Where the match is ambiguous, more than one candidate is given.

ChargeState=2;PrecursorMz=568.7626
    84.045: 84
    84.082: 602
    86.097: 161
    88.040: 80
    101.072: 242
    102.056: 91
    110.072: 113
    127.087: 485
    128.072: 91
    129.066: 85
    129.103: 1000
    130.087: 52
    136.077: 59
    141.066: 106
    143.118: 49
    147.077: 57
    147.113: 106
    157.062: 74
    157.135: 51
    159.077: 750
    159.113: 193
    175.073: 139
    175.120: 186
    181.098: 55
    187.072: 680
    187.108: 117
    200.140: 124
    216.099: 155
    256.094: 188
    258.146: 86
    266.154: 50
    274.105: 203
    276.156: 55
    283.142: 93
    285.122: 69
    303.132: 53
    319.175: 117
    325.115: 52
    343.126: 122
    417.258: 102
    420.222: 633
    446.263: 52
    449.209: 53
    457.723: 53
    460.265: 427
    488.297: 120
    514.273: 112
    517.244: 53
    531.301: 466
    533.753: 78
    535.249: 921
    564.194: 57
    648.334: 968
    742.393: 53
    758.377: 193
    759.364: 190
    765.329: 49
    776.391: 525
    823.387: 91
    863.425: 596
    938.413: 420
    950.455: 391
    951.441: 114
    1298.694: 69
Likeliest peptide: DASSQIDTGSR - 99%
Molecular formula: C43H73N15O21 | Calculated monoisotopic mass: 1135.5105 Da | Error: +0.1 ppm | Explained intensity: 56% | Bond coverage: 8 of 10 | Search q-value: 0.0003 | Order taken from the database: D1-A2, G9-S10
Fragment assignments: y6+ at 648.33; y5+ at 535.25; a2+ at 159.08; b2+ at 187.07; y4+ at 420.22; y8+ at 863.43; y7+ at 776.39; y9+ at 950.46; immonium Q at 101.07; b3+ at 274.11; y7-H2O+ at 758.38; y7-NH3+ at 759.36; b3-H2O+ at 256.09; y1+ at 175.12; immonium L/I at 86.10; int(SQ) at 216.10; int(SS) at 175.07; b4-H2O+ at 343.13; y3+ at 319.18; immonium Q-NH3 at 84.05; a1+ at 88.04; int(SS-H2O) at 157.06; int(SSQ-H2O) at 285.12; int(SS-CO) at 147.08; int(SSQ) at 303.13; y5-H2O+ at 517.24

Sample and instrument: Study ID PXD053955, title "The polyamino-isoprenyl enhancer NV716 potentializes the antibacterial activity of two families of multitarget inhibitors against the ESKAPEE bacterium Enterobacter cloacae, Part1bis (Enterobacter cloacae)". Organism: Enterobacter cloacae. Conditions of this sample: strain: ATCC 23355; material: cell lysate; extract: streptavidin enrichment of click-labelled proteins. The proteins underwent trypsin digestion. The instrument was Q Exactive Plus. Peaks come from MaxQuant's processed lists, in which most multiply charged fragments are given as 1+.